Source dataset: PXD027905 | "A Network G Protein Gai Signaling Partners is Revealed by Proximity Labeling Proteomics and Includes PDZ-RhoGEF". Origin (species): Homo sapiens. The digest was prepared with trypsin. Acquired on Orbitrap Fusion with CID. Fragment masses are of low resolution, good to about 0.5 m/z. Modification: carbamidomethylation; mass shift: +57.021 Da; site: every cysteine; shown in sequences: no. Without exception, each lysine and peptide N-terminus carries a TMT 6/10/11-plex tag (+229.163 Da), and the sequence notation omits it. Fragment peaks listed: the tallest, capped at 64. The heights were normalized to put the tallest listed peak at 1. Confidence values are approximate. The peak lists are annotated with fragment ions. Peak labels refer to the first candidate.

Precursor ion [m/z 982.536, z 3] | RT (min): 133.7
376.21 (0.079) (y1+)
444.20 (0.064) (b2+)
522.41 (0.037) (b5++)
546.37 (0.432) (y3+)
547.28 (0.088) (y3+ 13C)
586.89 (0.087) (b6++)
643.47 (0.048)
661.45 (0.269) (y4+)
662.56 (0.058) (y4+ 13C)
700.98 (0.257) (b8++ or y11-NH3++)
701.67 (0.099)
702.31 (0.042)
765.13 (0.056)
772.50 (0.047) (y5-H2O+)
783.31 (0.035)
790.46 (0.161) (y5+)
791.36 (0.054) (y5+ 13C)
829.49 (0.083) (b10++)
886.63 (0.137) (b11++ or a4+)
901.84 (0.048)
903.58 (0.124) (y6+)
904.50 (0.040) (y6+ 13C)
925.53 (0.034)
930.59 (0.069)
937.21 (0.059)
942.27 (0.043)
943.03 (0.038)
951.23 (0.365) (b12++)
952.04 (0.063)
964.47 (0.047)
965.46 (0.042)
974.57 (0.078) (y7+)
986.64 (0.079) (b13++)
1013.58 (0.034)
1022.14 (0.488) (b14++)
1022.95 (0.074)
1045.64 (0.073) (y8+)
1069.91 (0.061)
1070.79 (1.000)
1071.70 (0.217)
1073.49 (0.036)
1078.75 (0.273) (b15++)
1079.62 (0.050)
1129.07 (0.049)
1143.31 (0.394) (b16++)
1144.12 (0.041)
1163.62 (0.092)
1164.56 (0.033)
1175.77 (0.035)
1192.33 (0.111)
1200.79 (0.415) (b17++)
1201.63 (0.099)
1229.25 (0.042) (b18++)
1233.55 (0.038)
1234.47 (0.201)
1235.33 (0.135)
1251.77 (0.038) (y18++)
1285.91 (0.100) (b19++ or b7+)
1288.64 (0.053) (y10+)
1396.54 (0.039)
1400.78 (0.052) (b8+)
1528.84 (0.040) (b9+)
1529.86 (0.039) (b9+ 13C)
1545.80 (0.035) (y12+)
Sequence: VDKIEELDQENEAALEN[Deamidated]GIK
Confidence: 0.99
Mods: deamidation on N17
Molecular formula: C119[13C]12H216N27[15N]3O45
Explained intensity: 60%
Bond coverage: 14 of 19
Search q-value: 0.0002
Taxon: Homo sapiens
Measured neutral mass: 2944.586 Da
Residues the ladder does not order: V1-D2, K3-E5, L7-D8, N11-E12